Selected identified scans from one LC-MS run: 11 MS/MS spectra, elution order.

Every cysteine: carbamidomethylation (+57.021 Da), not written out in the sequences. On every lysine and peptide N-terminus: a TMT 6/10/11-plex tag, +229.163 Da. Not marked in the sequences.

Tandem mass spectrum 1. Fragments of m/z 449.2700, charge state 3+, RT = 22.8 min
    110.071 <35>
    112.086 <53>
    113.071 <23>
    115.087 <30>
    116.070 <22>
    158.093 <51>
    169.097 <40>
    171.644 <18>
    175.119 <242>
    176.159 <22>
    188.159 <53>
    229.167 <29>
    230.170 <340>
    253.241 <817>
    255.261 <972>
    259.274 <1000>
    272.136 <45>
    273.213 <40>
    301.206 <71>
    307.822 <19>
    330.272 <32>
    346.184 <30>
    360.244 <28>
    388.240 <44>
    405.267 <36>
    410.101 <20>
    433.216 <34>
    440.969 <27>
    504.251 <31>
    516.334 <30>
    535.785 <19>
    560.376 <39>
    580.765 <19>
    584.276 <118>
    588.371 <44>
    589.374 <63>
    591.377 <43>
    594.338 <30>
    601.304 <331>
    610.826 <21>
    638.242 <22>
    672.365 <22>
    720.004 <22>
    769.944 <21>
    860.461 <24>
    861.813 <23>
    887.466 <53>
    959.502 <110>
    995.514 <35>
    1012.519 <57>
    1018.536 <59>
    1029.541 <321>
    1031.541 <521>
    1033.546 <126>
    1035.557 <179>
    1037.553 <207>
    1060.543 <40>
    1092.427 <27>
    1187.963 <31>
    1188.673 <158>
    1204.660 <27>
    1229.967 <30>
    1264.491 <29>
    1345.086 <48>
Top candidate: ASKPASGNR
How sure: 0.90
Other candidates: -
Molecular formula: C51[13C]8H102N16[15N]2O17
Calculated mass: 1344.7879 Da
Share of listed intensity explained: 20%
Backbone bonds with an ion: 7 of 8
Interpreted peaks: immonium R-NH3 112.086, y1-NH3 158.093, y1 175.119, tag ion 230.170, y2-NH3 272.136, a1 273.213, b1 301.206, y3 346.184, a2 360.244, b2 388.240, y4 433.216, y5 504.251, y6-NH3 584.276, y6 601.304

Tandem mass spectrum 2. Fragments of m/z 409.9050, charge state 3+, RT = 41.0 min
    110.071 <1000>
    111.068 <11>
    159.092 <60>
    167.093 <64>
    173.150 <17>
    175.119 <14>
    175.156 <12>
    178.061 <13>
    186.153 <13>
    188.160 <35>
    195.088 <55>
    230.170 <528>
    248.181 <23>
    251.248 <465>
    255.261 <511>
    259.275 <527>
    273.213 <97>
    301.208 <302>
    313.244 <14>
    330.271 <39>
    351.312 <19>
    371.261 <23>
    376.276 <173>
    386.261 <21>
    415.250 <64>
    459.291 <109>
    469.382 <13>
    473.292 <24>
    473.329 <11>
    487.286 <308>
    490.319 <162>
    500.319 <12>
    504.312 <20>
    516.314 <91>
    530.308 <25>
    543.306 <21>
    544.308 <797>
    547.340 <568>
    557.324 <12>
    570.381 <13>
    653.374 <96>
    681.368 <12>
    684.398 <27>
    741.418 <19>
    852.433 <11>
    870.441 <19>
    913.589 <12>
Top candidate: AWGHGNK
How sure: 0.99
Other candidates: -
Molecular formula: C50[13C]8H88N14[15N]2O13
Calculated mass: 1226.6926 Da
Share of listed intensity explained: 69%
Backbone bonds with an ion: 6 of 6
Interpreted peaks: immonium H 110.071, immonium W 159.092, int. GH-CO 167.093, int. GH 195.088, tag ion 230.170, a1 273.213, b1 301.208, y1 376.276, a2 459.291, y2-NH3 473.292, b2 487.286, y2 490.319, a3 516.314, b3 544.308, y3 547.340, a4 653.374, b4 681.368, y4 684.398, y5 741.418, b6 852.433

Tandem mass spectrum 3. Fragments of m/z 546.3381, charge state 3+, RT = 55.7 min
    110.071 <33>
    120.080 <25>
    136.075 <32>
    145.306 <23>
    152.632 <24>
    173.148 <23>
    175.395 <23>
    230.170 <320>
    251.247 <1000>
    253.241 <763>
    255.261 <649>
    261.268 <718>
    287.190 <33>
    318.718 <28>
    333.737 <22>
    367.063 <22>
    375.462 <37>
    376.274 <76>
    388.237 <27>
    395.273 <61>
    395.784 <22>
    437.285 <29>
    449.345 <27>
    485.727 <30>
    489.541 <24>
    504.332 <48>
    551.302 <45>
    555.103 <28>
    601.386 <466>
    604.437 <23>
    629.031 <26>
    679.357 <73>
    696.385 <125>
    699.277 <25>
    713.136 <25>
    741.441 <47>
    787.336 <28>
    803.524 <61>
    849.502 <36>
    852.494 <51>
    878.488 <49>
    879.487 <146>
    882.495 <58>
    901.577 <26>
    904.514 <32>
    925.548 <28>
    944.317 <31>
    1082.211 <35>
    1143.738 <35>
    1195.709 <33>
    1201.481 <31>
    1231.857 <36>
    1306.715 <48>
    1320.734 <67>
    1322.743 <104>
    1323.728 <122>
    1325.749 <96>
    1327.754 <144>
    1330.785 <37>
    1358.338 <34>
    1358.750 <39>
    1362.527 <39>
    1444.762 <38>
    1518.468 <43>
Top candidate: GTYQKPGAK
How sure: 0.90
Other candidates: -
Molecular formula: C66[13C]12H128N15[15N]3O19
Calculated mass: 1635.9917 Da
Share of listed intensity explained: 17%
Backbone bonds with an ion: 7 of 8
Interpreted peaks: immonium Y 136.075, tag ion 230.170, b1 287.190, y1 376.274, b2 388.237, y3 504.332, b3 551.302, y4 601.386, b4 679.357

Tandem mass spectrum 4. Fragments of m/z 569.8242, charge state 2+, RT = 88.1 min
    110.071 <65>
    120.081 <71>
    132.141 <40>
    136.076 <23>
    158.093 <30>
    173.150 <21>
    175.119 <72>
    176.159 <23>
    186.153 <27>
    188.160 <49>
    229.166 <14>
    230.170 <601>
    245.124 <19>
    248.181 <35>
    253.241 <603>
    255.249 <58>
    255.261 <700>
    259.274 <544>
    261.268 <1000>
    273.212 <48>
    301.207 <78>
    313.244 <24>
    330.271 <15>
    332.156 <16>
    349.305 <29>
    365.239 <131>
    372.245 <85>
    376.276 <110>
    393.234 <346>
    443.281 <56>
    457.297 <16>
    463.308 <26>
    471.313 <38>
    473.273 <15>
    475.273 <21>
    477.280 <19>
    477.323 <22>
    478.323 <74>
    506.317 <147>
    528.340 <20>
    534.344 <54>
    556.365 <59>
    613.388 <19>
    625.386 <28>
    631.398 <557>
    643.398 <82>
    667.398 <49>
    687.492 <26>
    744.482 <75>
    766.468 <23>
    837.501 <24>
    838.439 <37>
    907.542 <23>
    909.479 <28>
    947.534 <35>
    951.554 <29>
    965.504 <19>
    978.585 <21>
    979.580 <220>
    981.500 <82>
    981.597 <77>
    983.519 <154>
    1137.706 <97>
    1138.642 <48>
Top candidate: AAALSFSSR
How sure: 0.90
Other candidates: -
Molecular formula: C47[13C]4H84N13[15N]O15
Calculated mass: 1137.6345 Da
Share of listed intensity explained: 18%
Backbone bonds with an ion: 6 of 8
Interpreted peaks: immonium F 120.081, y1-NH3 158.093, y1 175.119, tag ion 230.170, y2-NH3 245.124, a1 273.212, b1 301.207, y3-NH3 332.156, b2 372.245, b3 443.281, b4 556.365, b5-H2O 625.386, b5 643.398, y8 838.439, precursor 1138.642

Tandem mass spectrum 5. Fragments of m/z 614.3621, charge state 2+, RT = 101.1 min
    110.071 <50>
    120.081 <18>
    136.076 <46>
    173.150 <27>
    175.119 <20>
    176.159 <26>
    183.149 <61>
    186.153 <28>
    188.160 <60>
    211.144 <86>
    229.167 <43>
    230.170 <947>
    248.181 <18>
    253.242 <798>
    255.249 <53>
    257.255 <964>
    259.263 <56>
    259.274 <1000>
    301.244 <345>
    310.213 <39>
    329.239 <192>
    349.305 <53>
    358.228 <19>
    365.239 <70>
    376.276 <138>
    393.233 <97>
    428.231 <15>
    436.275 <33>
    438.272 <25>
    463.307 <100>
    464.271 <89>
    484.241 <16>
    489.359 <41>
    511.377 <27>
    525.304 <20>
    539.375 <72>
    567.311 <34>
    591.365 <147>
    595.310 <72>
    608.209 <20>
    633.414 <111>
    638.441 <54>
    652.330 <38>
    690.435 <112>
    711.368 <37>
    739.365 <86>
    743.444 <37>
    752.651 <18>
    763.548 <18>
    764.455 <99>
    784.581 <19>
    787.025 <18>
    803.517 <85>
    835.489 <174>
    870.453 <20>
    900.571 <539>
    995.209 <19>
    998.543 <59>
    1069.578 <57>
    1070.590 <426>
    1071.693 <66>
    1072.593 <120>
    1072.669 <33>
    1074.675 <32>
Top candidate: YAMGSLK
How sure: 0.90
Other candidates: -
Molecular formula: C50[13C]8H96N10[15N]2O14S
Calculated mass: 1226.7099 Da
Share of listed intensity explained: 26%
Backbone bonds with an ion: 6 of 6
Interpreted peaks: immonium Y 136.076, tag ion 230.170, a1 365.239, y1 376.276, b1 393.233, a2 436.275, b2 464.271, y2 489.359, a3 567.311, b3 595.310, y4 633.414, b4 652.330, a5 711.368, b5 739.365, y5 764.455, y6 835.489

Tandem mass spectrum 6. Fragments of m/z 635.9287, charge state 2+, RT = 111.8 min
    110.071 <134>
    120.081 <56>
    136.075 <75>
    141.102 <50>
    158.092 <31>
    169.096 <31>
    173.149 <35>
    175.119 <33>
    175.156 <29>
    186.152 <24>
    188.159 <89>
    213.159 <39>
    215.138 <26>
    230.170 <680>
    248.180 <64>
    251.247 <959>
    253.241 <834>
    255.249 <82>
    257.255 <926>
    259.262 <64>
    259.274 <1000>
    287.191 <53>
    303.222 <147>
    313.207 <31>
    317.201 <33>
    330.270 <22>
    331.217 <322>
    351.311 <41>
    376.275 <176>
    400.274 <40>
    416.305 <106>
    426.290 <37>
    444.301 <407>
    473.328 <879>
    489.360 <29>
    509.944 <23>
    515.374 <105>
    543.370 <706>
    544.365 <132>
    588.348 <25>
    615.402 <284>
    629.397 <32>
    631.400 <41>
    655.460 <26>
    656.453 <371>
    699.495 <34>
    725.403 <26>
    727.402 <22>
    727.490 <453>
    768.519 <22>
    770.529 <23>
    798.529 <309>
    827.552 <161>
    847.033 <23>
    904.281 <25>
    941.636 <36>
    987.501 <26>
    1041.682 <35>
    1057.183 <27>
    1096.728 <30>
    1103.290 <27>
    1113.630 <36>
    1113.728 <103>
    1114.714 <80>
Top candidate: TIVIAAPK
How sure: 0.99
Other candidates: -
Molecular formula: C54[13C]8H109N11[15N]2O14
Calculated mass: 1269.8426 Da
Share of listed intensity explained: 50%
Backbone bonds with an ion: 7 of 7
Interpreted peaks: int. AP-CO 141.102, int. AP 169.096, int. IV 213.159, tag ion 230.170, a1 303.222, b1 331.217, y1 376.275, a2 416.305, b2-H2O 426.290, b2 444.301, y2 473.328, a3 515.374, b3 543.370, y3 544.365, y4 615.402, b4 656.453, a5 699.495, b5 727.490, a6 770.529, b6 798.529, y6 827.552

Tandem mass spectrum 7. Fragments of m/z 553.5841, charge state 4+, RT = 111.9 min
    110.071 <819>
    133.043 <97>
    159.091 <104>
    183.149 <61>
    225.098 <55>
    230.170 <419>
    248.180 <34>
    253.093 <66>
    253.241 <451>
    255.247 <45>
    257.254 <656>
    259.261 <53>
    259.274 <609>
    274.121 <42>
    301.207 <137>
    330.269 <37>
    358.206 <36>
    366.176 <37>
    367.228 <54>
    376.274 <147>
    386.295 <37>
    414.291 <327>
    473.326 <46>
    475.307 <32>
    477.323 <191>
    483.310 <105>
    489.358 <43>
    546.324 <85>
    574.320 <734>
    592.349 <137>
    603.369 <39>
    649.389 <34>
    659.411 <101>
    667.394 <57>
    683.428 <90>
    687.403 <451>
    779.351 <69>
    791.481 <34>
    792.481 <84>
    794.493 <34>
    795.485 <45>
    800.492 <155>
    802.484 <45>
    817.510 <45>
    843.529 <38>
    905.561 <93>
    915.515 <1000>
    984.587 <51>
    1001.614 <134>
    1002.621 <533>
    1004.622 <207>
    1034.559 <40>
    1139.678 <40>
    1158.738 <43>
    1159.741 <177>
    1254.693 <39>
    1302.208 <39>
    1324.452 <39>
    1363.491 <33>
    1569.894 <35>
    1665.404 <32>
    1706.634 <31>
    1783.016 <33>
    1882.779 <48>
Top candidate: AICILDHPIKDTK
How sure: 0.99
Other candidates: -
Molecular formula: C91[13C]12H174N21[15N]3O26S
Calculated mass: 2210.3065 Da
Share of listed intensity explained: 56%
Backbone bonds with an ion: 11 of 12
Interpreted peaks: immonium H 110.071, immonium C(cam) 133.043, int. DH-CO 225.098, tag ion 230.170, int. DH 253.093, int. IC 274.121, b1 301.207, int. LDH 366.176, y1 376.274, a2 386.295, b2 414.291, y4(2+) 475.307, y2 477.323, a3 546.324, b3 574.320, y3 592.349, a4 659.411, int. PIKD 683.428, b4 687.403, b5 800.492, b6 915.515, b7-H2O 1034.559, y6 1159.741

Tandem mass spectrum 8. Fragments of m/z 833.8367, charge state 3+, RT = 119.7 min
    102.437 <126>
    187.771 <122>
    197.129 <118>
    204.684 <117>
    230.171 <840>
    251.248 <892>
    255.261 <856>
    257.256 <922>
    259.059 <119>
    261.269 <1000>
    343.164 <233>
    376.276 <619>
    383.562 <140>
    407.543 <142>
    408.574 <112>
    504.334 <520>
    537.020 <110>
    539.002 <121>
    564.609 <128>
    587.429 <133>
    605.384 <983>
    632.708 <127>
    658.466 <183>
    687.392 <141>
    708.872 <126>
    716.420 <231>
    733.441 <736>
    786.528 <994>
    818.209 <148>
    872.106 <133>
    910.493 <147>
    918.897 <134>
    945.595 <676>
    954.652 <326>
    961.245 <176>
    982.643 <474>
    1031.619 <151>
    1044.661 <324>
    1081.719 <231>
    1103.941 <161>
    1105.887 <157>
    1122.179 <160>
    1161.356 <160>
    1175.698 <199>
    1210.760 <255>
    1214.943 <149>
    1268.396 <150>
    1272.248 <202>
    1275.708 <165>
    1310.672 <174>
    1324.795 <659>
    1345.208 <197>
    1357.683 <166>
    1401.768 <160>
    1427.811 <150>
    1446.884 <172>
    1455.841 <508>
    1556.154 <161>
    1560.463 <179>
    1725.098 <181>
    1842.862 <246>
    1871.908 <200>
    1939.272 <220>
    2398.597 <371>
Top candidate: KAQPVVENMVIVQTQK
How sure: 0.99
Other candidates: -
Molecular formula: C103[13C]12H198N25[15N]3O30S
Calculated mass: 2498.4863 Da
Share of listed intensity explained: 49%
Backbone bonds with an ion: 13 of 15
Interpreted peaks: int. PV 197.129, tag ion 230.171, int. VEN 343.164, y1 376.276, y2 504.334, b1 587.429, y3 605.384, b2 658.466, y4-NH3 716.420, y4 733.441, b3 786.528, y6 945.595, a5 954.652, b5 982.643, y7 1044.661, b6 1081.719, y8 1175.698, b7 1210.760, b8 1324.795, y10-NH3 1401.768, b9 1455.841

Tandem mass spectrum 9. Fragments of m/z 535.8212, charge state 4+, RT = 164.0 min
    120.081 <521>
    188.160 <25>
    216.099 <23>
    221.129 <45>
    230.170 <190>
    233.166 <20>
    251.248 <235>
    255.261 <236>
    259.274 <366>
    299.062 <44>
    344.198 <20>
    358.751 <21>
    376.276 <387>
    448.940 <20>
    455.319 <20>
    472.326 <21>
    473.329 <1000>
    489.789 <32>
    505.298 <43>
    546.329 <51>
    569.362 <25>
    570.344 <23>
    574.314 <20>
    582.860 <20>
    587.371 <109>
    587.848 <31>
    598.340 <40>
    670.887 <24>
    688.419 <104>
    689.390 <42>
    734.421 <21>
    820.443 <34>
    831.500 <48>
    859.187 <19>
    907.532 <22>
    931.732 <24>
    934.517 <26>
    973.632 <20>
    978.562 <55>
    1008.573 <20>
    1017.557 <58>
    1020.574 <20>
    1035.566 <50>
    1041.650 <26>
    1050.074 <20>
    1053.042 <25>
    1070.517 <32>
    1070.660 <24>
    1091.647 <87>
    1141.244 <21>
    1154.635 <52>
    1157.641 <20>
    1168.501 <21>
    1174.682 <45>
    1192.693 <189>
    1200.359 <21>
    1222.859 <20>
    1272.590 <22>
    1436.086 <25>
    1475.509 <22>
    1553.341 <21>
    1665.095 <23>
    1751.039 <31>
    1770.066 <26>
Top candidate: DKEFLTFLTNPK
How sure: 0.99
Other candidates: -
Molecular formula: C92[13C]12H165N18[15N]3O26
Calculated mass: 2139.2548 Da
Share of listed intensity explained: 59%
Backbone bonds with an ion: 8 of 11
Interpreted peaks: immonium F 120.081, int. TN 216.099, tag ion 230.170, y1 376.276, y2-H2O 455.319, y2 473.329, b4(2+) 489.789, b5(2+) 546.329, y3-H2O 569.362, y3-NH3 570.344, y3 587.371, b6-H2O(2+) 587.848, y4 688.419, b3 831.500, b4 978.562, b5 1091.647, b6-H2O 1174.682, b6 1192.693

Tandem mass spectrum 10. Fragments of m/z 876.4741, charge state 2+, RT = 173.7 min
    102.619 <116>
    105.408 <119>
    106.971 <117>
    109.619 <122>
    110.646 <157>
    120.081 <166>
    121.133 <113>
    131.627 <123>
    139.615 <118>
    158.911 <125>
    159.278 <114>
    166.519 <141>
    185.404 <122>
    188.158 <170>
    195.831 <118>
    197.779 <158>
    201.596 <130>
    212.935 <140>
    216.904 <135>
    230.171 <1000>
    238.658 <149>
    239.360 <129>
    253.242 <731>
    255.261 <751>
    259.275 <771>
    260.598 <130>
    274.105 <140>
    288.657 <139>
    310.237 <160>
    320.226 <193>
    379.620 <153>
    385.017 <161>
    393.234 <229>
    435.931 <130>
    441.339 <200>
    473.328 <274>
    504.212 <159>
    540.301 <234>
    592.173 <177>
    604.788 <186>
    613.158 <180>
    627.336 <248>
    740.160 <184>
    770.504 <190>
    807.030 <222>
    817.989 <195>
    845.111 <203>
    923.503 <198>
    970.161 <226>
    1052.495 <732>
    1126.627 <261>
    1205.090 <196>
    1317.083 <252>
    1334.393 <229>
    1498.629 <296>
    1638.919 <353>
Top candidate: YFSFYDLNPK
How sure: 0.90
Other candidates: -
Molecular formula: C80[13C]8H124N14[15N]2O21
Calculated mass: 1750.9336 Da
Share of listed intensity explained: 22%
Backbone bonds with an ion: 5 of 9
Interpreted peaks: immonium F 120.081, tag ion 230.171, b1 393.234, y2 473.328, b2 540.301, b3 627.336, b6 1052.495

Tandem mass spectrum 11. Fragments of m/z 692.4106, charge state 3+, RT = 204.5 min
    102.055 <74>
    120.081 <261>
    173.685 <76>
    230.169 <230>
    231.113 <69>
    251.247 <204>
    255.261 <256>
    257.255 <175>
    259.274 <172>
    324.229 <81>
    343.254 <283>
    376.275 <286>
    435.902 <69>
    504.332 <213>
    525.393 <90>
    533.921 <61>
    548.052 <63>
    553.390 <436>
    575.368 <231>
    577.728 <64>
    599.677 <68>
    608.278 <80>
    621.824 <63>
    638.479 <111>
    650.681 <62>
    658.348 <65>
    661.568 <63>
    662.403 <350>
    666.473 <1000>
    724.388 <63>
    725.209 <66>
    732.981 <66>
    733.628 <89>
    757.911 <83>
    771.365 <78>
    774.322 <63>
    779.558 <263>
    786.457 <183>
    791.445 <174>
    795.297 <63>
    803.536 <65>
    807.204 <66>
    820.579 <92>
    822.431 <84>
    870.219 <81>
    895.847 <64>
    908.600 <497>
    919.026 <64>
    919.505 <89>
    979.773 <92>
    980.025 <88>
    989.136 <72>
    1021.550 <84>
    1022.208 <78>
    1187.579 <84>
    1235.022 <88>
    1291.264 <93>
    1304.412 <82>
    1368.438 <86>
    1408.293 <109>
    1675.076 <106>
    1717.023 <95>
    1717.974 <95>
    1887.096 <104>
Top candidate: LPLIIEFTQESAQK
How sure: 0.99
Other candidates: -
Molecular formula: C90[13C]8H161N19[15N]2O27
Calculated mass: 2074.2080 Da
Share of listed intensity explained: 52%
Backbone bonds with an ion: 11 of 13
Interpreted peaks: immonium E 102.055, immonium F 120.081, tag ion 230.169, int. PLI 324.229, b1 343.254, y1 376.275, y2 504.332, a3 525.393, b3 553.390, y3 575.368, a4 638.479, y4 662.403, b4 666.473, b5 779.558, y5 791.445, b6 908.600, y6 919.505

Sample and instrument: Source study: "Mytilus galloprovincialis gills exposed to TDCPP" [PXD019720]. The sample analysed here came from Mytilus galloprovincialis. Mediterranean mussels were exposed for 7 and 28 days to seawater (control), an acetone solvent control, or 10 µg/L of the flame retardant TDCPP, and their gill proteomes were compared. Gill protein pools from the six treatments were labelled with TMT 6-plex, with one pool per treatment in each of three multiplexed experiments. Each experiment was split into eight high-pH reversed-phase fractions. Recorded for this sample: run type: fraction series; material: gills; mixed conditions: control, solvent control (acetone) and TDCPP 10 µg/L at 7 and 28 days; extract: high pH reversed-phase peptide fraction; fraction: fraction 7. The peptides come from proteins digested with trypsin. Note that the instrument was LTQ Orbitrap Elite.